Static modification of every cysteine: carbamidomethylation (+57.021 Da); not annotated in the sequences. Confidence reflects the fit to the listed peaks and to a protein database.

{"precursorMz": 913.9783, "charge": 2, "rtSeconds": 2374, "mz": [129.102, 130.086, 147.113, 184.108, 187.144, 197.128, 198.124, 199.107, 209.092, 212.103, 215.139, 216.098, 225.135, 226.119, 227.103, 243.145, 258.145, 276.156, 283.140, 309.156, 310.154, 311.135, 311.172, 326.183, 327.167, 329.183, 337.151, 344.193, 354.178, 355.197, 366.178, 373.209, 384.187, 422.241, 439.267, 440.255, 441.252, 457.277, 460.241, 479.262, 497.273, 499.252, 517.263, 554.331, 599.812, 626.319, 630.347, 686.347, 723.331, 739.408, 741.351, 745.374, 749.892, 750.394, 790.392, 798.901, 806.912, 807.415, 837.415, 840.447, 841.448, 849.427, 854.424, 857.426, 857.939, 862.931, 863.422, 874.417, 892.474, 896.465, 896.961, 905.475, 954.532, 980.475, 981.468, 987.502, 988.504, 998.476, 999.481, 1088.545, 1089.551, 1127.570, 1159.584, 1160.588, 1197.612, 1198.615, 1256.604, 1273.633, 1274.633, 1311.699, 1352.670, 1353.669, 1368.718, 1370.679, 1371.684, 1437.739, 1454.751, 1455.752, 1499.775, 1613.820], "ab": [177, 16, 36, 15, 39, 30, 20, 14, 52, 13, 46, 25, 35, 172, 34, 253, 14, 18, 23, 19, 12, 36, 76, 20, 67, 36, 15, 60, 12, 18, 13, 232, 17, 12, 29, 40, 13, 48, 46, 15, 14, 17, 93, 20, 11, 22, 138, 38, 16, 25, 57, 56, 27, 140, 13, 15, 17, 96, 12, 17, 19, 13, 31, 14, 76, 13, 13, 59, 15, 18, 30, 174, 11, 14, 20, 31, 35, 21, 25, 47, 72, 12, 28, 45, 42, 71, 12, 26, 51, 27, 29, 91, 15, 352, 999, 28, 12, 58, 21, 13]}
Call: LTNKPNATIEDIGSPEK
Posterior probability: 0.99
Elemental formula: C78H131N21O29
Mass error: -0.1 ppm
Matched intensity: 39%
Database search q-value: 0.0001
Source protein: PsbP domain-containing protein 6 (KIW84_032724, A0A9D4XYQ7)
Protein positions: 161-177
Observed mass: 1825.942 Da
Residues the ladder does not order: L1-T2
Peaks accounted for: 147.113 is y(1) +K, 276.156 is y(2) +E, 373.209 is y(3) +P, 460.241 is y(4) +S, 517.263 is y(5) +G, 630.347 is y(6) +I, 745.374 is y(7) +D, 874.417 is y(8) +E, 987.502 is y(9) +I, 1088.545 is y(10) +T, 1159.584 is y(11) +A, 1273.633 is y(12) +N, 1370.679 is y(13) +P, 749.892 is y(14)++ +K, 806.912 is y(15)++ +N, 215.139 is b(2) +LT, 329.183 is b(3) +N, 457.277 is b(4) +K, 554.331 is b(5) +P, 739.408 is b(7) +NA, 1197.612 is b(11), 1454.751 is b(14) +IGS, 129.102 is y(1)-H2O, 130.086 is y(1)-NH3, 258.145 is y(2)-H2O, 355.197 is y(3)-H2O, 499.252 is y(5)-H2O, 1256.604 is y(12)-NH3, 1352.670 is y(13)-H2O, 197.128 is b(2)-H2O, 311.172 is b(3)-H2O, 439.267 is b(4)-H2O, 440.255 is b(4)-NH3, 187.144 is a(2), 283.140 is int. PNA, 326.183 is int. TNK-H2O, 344.193 is int. TNK, 384.187 is int. PNAT, 497.273 is int. PNATI, 626.319 is int. PNATIE, 988.504 is y(9) isotope

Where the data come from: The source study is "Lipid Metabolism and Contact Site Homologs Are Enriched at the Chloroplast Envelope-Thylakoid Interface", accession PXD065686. Sample from Lathyrus oleraceus. The sample: material: chloroplast membrane fraction; extract: sucrose gradient membrane fraction, in-gel tryptic digest. Digest: trypsin. The experiment used Orbitrap Eclipse as its mass spectrometer.